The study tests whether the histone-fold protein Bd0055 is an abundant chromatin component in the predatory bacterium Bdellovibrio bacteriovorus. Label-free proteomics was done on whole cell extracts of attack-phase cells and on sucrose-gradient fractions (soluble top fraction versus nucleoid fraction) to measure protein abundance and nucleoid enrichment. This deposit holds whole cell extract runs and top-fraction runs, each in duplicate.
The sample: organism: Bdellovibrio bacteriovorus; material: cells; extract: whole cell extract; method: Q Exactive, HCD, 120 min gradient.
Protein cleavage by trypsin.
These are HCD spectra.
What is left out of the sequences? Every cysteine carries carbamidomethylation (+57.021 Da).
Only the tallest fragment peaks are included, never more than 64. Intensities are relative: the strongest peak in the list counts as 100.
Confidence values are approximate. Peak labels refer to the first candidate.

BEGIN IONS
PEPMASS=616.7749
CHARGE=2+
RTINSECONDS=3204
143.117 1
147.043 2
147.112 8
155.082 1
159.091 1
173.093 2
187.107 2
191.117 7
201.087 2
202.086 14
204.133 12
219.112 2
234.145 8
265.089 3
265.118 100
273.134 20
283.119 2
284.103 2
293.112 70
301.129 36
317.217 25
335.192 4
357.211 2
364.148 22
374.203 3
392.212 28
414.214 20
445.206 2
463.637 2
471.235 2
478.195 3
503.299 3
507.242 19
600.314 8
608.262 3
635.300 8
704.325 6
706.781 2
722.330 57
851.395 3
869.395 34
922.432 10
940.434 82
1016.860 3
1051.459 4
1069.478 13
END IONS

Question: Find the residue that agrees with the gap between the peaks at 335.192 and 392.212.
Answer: The step is 57.020; glycine (G) has residue mass 57.021 and matches it.

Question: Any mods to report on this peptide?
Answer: No modifications to list.

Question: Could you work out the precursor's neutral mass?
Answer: 1231.535 Da = 2 × (m/z − 1.00728).

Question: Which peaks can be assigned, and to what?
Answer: 147.112: y1+ +K, 234.145: y2+ +S, 335.192: y3+ +T, 392.212: y4+ +G, 507.242: y5+ +D, 635.300: y6+ +Q, 722.330: y7+ +S, 869.395: y8+ +F, 940.434: y9+ +A, 1069.478: y10+ +E, 293.112: b2+ +YE, 364.148: b3+ +A, 374.203: y4-H2O+, 704.325: y7-H2O+, 851.395: y8-H2O+, 922.432: y9-H2O+, 1051.459: y10-H2O+, 265.118: a2+, 608.262: p-NH3++, 173.093: internal EA-CO, 191.117: internal AF-CO, 201.087: internal EA, 219.112: internal AF, 478.195: internal FSQD

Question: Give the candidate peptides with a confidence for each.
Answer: YEAFSQDGTSK
Estimated confidence: firm, 99%
Lower-ranked matches: none found